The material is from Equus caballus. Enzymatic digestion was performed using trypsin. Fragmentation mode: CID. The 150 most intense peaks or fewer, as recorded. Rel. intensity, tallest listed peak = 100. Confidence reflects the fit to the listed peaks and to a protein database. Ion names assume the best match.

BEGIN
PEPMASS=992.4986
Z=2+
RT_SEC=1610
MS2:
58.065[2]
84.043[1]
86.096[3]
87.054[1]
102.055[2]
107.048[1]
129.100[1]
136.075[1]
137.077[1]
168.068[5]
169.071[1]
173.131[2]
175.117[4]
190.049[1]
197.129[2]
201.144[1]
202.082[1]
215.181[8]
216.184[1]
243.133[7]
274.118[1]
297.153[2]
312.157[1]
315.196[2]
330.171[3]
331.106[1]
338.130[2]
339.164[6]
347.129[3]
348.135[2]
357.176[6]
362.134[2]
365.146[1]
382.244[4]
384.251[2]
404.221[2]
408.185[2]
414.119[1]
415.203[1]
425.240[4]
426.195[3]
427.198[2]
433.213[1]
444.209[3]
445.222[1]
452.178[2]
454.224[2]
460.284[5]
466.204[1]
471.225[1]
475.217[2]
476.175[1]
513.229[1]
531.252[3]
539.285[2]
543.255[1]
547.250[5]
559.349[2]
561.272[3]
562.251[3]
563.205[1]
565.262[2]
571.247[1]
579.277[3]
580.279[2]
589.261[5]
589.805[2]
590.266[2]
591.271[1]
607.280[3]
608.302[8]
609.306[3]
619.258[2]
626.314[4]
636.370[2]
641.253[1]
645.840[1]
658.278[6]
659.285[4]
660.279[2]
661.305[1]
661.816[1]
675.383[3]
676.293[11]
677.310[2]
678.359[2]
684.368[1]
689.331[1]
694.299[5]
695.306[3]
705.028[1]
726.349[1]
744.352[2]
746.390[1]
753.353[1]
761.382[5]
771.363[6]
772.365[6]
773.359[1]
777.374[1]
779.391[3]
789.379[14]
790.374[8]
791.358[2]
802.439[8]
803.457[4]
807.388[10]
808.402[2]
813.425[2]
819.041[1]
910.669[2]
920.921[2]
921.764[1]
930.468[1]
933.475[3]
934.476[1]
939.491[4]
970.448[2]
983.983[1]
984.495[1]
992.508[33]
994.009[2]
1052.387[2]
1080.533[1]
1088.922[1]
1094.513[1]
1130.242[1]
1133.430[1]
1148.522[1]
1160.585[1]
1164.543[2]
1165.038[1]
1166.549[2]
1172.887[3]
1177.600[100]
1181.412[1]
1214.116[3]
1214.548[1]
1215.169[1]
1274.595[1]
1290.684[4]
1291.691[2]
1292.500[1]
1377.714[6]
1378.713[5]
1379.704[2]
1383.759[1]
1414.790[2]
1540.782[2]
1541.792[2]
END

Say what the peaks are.
86.096 = immonium L/I, 87.054 = immonium N, 102.055 = a_1, 136.075 = immonium Y, 175.117 = y_1, 202.082 = int. NS, 243.133 = b_2, 339.164 = b_3-H2O, 357.176 = b_3, 365.146 = int. NSY, 426.195 = b_4-H2O, 427.198 = b_4-H2O isotope, 444.209 = b_4, 452.178 = int. NSYS, 460.284 = y_4, 559.349 = y_5, 579.277 = a_5, 580.279 = a_5 isotope, 589.261 = b_5-H2O, 590.266 = b_5-H2O isotope, 591.271 = b_5-H2O 2nd isotope, 607.280 = b_5, 645.840 = y_12^2+, 676.293 = b_6-H2O, 694.299 = b_6, 695.306 = b_6 isotope, 779.391 = a_7, 789.379 = b_7-H2O, 802.439 = y_8, 807.388 = b_7, 933.475 = y_9, 934.476 = y_9 isotope, 983.983 = prec-NH3^2+, 1080.533 = y_10, 1160.585 = y_11-NH3, 1164.543 = b_10-H2O, 1177.600 = y_11, 1290.684 = y_12, 1291.691 = y_12 isotope, 1377.714 = y_13, 1378.713 = y_13 isotope, 1379.704 = y_13 2nd isotope, 1540.782 = y_14, 1541.792 = y_14 isotope

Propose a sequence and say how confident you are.
ELNSYSIPFMGADVSVVR
Estimated probability: 99%
Alternative assignments: none in contention

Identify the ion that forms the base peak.
Assignment for m/z 1177.600: y_11, i.e. the last 11 residues (PFMGADVSVVR), charge 1+.

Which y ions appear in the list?
y1, y4, y5, y8, y9, y10, y11, y12, y13 and y14.

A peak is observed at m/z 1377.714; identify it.
What appears at m/z 1377.714 is y_13, namely the last 13 residues (SIPFMGADVSVVR), charge 1+.

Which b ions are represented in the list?
b2, b3, b4, b5, b6 and b7.